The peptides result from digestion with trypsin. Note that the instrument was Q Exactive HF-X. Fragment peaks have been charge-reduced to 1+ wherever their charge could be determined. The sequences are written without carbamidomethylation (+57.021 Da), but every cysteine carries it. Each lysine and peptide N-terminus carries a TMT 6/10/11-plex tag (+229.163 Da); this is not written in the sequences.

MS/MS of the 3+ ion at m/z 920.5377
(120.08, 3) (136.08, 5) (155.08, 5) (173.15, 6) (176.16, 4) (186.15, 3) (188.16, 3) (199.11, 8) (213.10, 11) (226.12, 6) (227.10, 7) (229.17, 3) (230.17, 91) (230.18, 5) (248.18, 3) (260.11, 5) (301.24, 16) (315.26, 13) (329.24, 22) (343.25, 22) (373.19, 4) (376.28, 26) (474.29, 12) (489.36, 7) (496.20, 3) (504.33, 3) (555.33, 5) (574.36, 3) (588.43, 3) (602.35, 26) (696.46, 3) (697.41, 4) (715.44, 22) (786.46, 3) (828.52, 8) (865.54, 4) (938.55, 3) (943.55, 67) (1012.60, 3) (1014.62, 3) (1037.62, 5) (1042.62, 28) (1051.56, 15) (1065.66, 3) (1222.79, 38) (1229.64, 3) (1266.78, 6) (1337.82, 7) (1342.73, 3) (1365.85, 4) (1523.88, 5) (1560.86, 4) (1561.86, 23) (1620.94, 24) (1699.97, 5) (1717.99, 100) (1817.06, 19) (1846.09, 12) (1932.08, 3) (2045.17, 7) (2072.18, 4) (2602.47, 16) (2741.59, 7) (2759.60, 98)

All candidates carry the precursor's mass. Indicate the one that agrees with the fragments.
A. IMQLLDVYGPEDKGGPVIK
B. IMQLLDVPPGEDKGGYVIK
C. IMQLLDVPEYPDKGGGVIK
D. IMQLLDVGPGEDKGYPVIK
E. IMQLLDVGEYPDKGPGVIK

The answer is B, IMQLLDVPPGEDKGGYVIK. b and y ions with a match: 14 for A, 19 for B, 15 for C, 14 for D and 14 for E.

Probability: 0.99
Peak assignments: 376.28 y1, 489.36 y2, 588.43 y3, 865.54 y6, 1222.79 y7, 1337.82 y8, 1523.88 y10, 1620.94 y11, 1717.99 y12, 1817.06 y13, 1932.08 y14, 2045.17 y15, 343.25 b1, 474.29 b2, 602.35 b3, 715.44 b4, 828.52 b5, 943.55 b6, 1042.62 b7, 1699.97 y12-H2O, 315.26 a1, 574.36 a3, 1014.62 a7, 2759.60 parent, 155.08 internal PG, 260.11 internal MQ, 373.19 internal MQL, 496.20 internal PPGED, 136.08 imm. Y, 230.17 whole tag